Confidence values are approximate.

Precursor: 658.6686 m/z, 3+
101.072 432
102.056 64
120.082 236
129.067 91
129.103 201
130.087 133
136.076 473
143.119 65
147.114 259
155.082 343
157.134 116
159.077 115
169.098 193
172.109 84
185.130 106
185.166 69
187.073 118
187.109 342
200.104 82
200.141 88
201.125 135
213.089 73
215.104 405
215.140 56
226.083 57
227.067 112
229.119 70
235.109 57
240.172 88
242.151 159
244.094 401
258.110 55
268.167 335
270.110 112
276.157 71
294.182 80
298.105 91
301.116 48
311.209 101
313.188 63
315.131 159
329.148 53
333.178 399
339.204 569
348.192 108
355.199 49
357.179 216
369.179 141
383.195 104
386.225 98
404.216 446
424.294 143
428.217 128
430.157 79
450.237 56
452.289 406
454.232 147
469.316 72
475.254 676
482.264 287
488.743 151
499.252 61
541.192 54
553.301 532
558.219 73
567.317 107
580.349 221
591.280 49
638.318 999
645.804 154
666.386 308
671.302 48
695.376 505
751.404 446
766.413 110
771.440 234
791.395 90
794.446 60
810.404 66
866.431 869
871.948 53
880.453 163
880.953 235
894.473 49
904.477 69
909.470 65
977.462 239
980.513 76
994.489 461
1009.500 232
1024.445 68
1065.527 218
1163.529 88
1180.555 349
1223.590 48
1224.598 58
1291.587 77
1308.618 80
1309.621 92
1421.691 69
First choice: VDPGLALQDAQDLYAAGEK
Confidence in the match: 0.99
Mods: none | Theoretical neutral mass: 1972.9742 Da | Precursor mass error: +5.0 ppm | Matched intensity: 80% | From protein: Annexin A8 (ANXA8, P13928) | Location: 174-192 | Order not fixed by the main ion series: V1-D2, P3-G4
What each peak is: imm Q (101.072), imm E (102.056), int AG (129.067), y1-H2O (129.103), y1-NH3 (130.087), imm Y (136.076), y1 (147.114), int PG (155.082), int LA-CO (157.134), int DA-CO (159.077), int AQ-CO (172.109), int LA (185.130), int DA (187.073), a2 (187.109), int AQ (200.104), int DL-CO (201.125), int DP (213.089), b2 (215.104), int DL (229.119), int YA (235.109), int LQ (242.151), int QD (244.094), int AGE (258.110), int PGL (268.167), int DPG (270.110), y2 (276.157), int ALQ (313.188), int QDA (315.131), int AAGE (329.148), y3 (333.178), int PGLA (339.204), int LYA (348.192), int LQD (357.179), b4 (369.179), int DPGL (383.195), y4 (404.216), int ALQD (428.217), int DAQD (430.157), int PGLAL (452.289), y5 (475.254), b5 (482.264), y9-H2O^2 (488.743), b6 (553.301), int PGLALQ (580.349), y6 (638.318), y12-H2O^2 (645.804), b7 (666.386), y7 (751.404), b8 (794.446), y8 (866.431), y17^2 (880.453), y17^2 iso1 (880.953), b9 (909.470), y9-NH3 (977.462), b10 (980.513), y9 (994.489), y10 (1065.527), y11-NH3 (1163.529), y11 (1180.555), b12 (1223.590), b12 iso1 (1224.598), y12-NH3 (1291.587), y12 (1308.618), y12 iso1 (1309.621), y13 (1421.691)

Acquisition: The sample was prepared from Homo sapiens. Recorded for this sample: material: saliva; clinical group: healthy; fraction: 4. Ion dissociation was performed by HCD.